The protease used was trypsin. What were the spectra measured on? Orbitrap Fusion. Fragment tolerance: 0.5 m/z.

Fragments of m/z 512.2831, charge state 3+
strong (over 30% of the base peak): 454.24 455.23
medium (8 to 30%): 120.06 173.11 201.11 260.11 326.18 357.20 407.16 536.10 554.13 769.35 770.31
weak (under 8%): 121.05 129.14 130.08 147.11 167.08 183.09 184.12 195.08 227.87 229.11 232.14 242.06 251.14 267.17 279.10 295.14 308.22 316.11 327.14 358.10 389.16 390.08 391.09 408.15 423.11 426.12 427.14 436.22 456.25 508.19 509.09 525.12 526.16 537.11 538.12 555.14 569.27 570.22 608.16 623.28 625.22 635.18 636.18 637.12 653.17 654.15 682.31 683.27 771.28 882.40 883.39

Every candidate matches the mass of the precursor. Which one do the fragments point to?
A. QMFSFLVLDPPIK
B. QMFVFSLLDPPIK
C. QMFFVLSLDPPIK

Answer: C, QMFFVLSLDPPIK. b and y ions matched to peaks: 9 for A, 10 for B and 12 for C.

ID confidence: 99%
Explained peaks: 120.06 = immonium F; 147.11 = y1; 232.14 = a2; 260.11 = y2; 357.20 = y3; 358.10 = y3 iso1; 390.08 = b3-NH3; 391.09 = b3-NH3 iso1; 407.16 = b3; 408.15 = b3 iso1; 436.22 = y4-H2O; 454.24 = y4; 455.23 = y4 iso1; 536.10 = b4-H2O; 554.13 = b4; 569.27 = y5; 570.22 = y5 iso1; 653.17 = b5; 682.31 = y6; 683.27 = y6 iso1; 769.35 = y7; 882.40 = y8